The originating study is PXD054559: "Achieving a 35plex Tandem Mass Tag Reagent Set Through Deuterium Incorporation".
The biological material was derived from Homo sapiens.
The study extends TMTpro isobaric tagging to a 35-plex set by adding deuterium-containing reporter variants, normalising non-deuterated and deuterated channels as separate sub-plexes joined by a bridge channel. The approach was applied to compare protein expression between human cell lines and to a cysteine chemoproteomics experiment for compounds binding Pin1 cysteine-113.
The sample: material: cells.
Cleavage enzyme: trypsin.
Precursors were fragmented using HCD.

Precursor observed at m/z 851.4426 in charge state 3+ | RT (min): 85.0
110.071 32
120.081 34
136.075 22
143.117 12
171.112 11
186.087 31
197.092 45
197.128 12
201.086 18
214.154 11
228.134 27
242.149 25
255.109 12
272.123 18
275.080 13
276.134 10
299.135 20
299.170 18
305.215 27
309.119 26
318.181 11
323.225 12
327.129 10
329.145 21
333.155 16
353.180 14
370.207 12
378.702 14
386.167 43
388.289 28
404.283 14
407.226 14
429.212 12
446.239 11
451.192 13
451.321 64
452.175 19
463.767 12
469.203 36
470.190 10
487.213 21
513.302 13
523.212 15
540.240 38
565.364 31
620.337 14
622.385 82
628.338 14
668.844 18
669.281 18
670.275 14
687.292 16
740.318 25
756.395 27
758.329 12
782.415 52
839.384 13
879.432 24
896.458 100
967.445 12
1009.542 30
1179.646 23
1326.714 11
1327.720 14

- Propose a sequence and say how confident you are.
  [Acetyl]-TANGTAEAVQIQFGLINC[Carbamidomethyl]GNK[TMTpro]
Confidence in the match: 99%

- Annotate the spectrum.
  m/z 120.081: imm F
m/z 143.117: int(AV-28)
m/z 171.112: int(AV)
m/z 186.087: int(AN)
m/z 197.092: b(2)-18
m/z 201.086: int(AE)
m/z 214.154: int(QI-28)
m/z 228.134: int(VQ)
m/z 242.149: int(QI)
m/z 272.123: int(AEA)
m/z 275.080: int(NC[Carbamidomethyl])
m/z 276.134: int(QF)
m/z 299.170: int(AVQ)
m/z 305.215: intact tag
m/z 318.181: int(FGL)
m/z 329.145: b(3)
m/z 333.155: int(QFG)
m/z 370.207: int(QIQ)
m/z 386.167: b(4)
m/z 446.239: int(IQFG)
m/z 451.321: y(1)
m/z 469.203: b(5)-18
m/z 470.190: b(5)-17
m/z 487.213: b(5)
m/z 540.240: b(6)-18
m/z 565.364: y(2)
m/z 622.385: y(3)
m/z 669.281: b(7)-18
m/z 687.292: b(7)
m/z 740.318: b(8)-18
m/z 758.329: b(8)
m/z 782.415: y(4)
m/z 839.384: b(9)-18
m/z 879.432: y(5)-17
m/z 896.458: y(5)
m/z 967.445: b(10)-18
m/z 1009.542: y(6)
m/z 1179.646: y(8)
m/z 1326.714: y(9)
m/z 1327.720: y(9) isotope

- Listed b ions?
  b3, b4, b5, b7 and b8.